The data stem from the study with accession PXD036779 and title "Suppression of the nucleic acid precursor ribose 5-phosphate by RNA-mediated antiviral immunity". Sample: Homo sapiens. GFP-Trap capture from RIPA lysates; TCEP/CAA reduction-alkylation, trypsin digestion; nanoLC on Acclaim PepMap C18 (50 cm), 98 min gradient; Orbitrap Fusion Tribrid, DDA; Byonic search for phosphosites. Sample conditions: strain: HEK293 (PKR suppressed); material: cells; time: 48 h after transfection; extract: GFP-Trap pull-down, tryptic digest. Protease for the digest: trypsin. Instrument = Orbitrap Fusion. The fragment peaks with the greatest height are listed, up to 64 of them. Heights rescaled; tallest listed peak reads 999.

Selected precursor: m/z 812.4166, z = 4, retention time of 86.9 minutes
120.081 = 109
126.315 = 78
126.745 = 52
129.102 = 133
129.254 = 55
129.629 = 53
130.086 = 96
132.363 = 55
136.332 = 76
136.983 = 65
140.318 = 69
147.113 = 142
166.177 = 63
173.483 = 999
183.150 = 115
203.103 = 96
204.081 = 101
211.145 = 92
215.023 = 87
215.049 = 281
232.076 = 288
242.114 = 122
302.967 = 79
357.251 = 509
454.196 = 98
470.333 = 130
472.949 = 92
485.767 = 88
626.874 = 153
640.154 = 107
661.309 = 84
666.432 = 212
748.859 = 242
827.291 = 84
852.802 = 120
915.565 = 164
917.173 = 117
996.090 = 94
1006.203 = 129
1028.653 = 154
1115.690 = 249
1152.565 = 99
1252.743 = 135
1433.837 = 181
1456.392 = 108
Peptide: AC(cam)TTEEDQEKLM(ox)QITSLHSLNAFLLPIK
Conf.: 90%
Other candidates: none
Modifications: carbamidomethylation on C2 and oxidation on M12; Molecular formula: C141H232N36O47S2; Theoretical neutral mass: 3245.6312 Da; Precursor error: +1.9 ppm; Intensity explained: 35%; Bonds covered: 8 of 27; From protein: GMP synthase [glutamine-hydrolyzing] (GMPS, P49915); Protein positions: 488-515; Species: Homo sapiens
Annotated peaks: y3 at 357.251 | b2 at 232.076 | y10 at 1115.690 | y8 at 915.565 | y9 at 1028.653 | y11 2+ at 626.874 | y1 at 147.113 | y11 at 1252.743 | y1-H2O at 129.102 | y4 at 470.333 | imm F at 120.081 | a2 at 204.081 | y1-NH3 at 130.086